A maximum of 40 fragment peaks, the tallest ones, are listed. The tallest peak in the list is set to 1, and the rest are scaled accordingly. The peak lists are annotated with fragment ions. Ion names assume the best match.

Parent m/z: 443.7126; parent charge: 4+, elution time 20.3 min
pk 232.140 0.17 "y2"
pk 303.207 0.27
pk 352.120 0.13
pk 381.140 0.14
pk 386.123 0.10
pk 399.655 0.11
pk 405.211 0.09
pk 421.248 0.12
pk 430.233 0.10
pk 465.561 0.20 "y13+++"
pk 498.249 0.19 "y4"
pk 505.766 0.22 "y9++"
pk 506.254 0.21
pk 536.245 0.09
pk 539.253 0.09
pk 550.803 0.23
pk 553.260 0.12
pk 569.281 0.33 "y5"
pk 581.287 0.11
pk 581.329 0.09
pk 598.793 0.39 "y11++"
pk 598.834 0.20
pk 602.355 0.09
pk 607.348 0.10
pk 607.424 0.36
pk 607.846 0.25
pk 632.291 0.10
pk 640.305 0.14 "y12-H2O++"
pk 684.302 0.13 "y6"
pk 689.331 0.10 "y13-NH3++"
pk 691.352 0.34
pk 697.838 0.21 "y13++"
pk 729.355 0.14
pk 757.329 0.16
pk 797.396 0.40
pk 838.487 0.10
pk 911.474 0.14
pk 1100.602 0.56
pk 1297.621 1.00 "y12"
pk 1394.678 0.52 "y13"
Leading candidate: VYDPTGEGIRDAHEGR, probability 99%
PTMs: none | Formula: C74H114N24O27 | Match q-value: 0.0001 | Residues whose order the peaks leave open: V1-D3, G6-E7, G8-R10, H13-E14, G15-R16

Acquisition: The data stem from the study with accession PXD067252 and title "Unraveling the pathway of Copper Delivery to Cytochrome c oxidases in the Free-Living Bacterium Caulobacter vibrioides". Species of origin: Caulobacter vibrioides NA1000. Sample conditions: strain: NA1000; material: whole cells. The protease used was trypsin. Recorded on timsTOF Pro.